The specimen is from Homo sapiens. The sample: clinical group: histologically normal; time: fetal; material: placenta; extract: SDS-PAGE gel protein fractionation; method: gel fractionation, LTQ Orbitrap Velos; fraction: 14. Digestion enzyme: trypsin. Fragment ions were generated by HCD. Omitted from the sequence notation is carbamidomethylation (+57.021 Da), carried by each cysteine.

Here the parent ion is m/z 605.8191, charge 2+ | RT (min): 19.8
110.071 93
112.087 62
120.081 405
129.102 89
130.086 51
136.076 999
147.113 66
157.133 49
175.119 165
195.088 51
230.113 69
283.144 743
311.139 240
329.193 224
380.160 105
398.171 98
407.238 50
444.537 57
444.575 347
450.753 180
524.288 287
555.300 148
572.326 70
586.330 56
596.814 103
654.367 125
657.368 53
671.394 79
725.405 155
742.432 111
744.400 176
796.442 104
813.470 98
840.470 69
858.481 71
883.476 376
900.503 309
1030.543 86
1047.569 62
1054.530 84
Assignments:
175.12,y1
329.19,y3
572.33,y5
671.39,y6
742.43,y7
813.47,y8
407.24,y8++
900.50,y9
450.75,y9++
1047.57,y10
524.29,y10++
311.14,b2
398.17,b3
555.30,y5-NH3
654.37,y6-NH3
725.41,y7-NH3
796.44,y8-NH3
883.48,y9-NH3
1030.54,y10-NH3
380.16,b3-H2O
283.14,a2
596.81,precursor-H2O++
230.11,int(SAA)
112.09,imm. R-NH3
120.08,imm. F
136.08,imm. Y
Best candidate: YFSAAVSRPGR
Match confidence: 99%
Mods: none
Formula: C54H83N17O15
Explained intensity: 81%
Protein's organism: Homo sapiens
Order taken from the database: S7-R8, P9-G10